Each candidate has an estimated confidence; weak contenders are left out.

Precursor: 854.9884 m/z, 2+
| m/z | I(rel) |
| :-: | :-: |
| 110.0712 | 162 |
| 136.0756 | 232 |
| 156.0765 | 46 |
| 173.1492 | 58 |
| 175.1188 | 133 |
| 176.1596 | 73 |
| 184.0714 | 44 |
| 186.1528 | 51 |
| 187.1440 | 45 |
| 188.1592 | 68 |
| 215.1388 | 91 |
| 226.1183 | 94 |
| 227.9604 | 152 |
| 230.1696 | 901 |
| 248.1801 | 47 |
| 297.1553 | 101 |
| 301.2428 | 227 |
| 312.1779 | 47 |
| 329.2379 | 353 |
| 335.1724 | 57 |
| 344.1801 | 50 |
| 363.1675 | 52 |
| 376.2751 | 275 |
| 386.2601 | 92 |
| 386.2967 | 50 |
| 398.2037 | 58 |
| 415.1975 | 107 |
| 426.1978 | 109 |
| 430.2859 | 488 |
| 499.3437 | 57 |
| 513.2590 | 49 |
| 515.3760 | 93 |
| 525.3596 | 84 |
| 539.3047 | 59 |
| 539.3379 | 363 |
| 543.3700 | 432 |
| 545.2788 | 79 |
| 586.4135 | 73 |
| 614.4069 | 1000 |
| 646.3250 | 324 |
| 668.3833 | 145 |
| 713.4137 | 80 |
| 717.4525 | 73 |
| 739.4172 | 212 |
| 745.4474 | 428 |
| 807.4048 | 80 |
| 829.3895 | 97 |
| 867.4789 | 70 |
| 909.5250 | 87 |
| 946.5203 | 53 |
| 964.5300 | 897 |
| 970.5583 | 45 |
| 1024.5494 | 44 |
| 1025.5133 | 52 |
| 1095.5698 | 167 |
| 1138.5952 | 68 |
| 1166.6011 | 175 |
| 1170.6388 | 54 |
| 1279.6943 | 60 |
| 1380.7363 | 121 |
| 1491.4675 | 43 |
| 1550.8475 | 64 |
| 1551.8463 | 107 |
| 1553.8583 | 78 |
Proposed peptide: [TMT6plex]-VTIAMPQAEYK[TMT6plex] [99%]
Formula: C72[13C]8H131N15[15N]2O21S | Backbone bonds with an ion: 10 of 10 | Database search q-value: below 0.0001 | Protein match: Nuclear pore membrane glycoprotein 210 (Gp210, A1Z6H7) | Residues: 210-220 | Measured neutral mass: 1707.962 Da | Residues whose order the peaks leave open: none
Marked peaks: b4 = 614.4069; whole tag = 230.1696; y6 = 964.5300; b2 = 430.2859; b3 = 543.3700; b5 = 745.4474; y2 = 539.3379; b1 = 329.2379; y1 = 376.2751; immonium Y = 136.0756; a1 = 301.2428; y4 = 739.4172; y8 = 1166.6011; y7 = 1095.5698; y3 = 668.3833; y10 = 1380.7363; int PQAE = 426.1978; int PQA = 297.1553; int PQ = 226.1183; a3 = 515.3760; int TI = 215.1388; b3-H2O = 525.3596; a4 = 586.4135; a5 = 717.4525; y5 = 867.4789; y9 = 1279.6943; b9 = 1170.6388; y6-H2O = 946.5203; b7 = 970.5583; int TI-CO = 187.1440

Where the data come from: The sample was sourced from Drosophila melanogaster. Experimental condition: material: embryos; time: 18-24 h after egg laying; extract: anti-HA immunoprecipitation; mixed conditions: BRWD3-HA IP and Oregon-R control IP, 3 replicates each. Protease for the digest: trypsin. MS instrument: Orbitrap Fusion | fragmentation: HCD.